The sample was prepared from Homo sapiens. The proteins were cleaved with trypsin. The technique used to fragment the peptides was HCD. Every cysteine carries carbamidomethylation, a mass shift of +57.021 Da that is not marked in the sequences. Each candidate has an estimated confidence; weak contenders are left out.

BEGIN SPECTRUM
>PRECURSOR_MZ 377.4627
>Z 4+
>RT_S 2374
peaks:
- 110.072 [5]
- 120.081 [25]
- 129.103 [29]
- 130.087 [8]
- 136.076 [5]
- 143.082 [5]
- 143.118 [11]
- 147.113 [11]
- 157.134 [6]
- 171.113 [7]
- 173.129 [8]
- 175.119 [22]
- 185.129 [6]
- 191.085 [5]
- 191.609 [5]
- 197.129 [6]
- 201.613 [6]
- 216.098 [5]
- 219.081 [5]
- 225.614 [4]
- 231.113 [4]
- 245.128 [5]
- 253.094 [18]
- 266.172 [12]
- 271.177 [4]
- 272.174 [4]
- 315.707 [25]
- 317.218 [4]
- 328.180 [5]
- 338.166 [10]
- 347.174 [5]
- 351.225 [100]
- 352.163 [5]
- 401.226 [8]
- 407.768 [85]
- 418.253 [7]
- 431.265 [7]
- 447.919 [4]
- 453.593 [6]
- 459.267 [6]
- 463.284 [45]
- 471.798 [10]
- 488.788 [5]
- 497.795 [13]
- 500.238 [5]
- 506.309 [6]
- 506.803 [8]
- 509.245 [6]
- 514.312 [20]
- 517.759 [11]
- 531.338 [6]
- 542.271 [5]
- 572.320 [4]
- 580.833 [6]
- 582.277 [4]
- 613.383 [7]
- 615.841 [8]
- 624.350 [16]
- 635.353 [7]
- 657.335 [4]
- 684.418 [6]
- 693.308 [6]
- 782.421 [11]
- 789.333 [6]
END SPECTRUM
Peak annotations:
351.225	y6^2
407.768	y7^2
463.284	y8-NH3^2
315.707	y5^2
175.119	y1
514.312	y4-NH3
624.350	y11^2
266.172	y4^2
143.118	int. AV-CO
471.798	y8^2
401.226	y3-NH3
615.841	y11-NH3^2
506.803	y9-NH3^2
171.113	int. AV
613.383	y5-NH3
418.253	y3
185.129	int. LA
531.338	y4
693.308	b6
157.134	int. LA-CO
459.267	y12^3
580.833	y10^2
684.418	y6-NH3
506.309	y9-H2O^2
216.098	int. SQ
347.174	b3
219.081	int. SM
191.085	int. SM-CO
572.320	y10-NH3^2
Peptide candidates:
#1 MKSMSQLAVLSRR (confidence 99%)
Modified residues: none | Calculated mass: 1505.8170 Da | Precursor error: +3.1 ppm | Share of listed intensity explained: 63% | Cleavages seen: 10 of 12 | Protein: Ubiquitin carboxyl-terminal hydrolase 47 (USP47, Q96K76) | Protein's organism: Homo sapiens | Measured neutral mass: 1505.822 Da | Order not shown by the fragments: M4-S5, S11-R12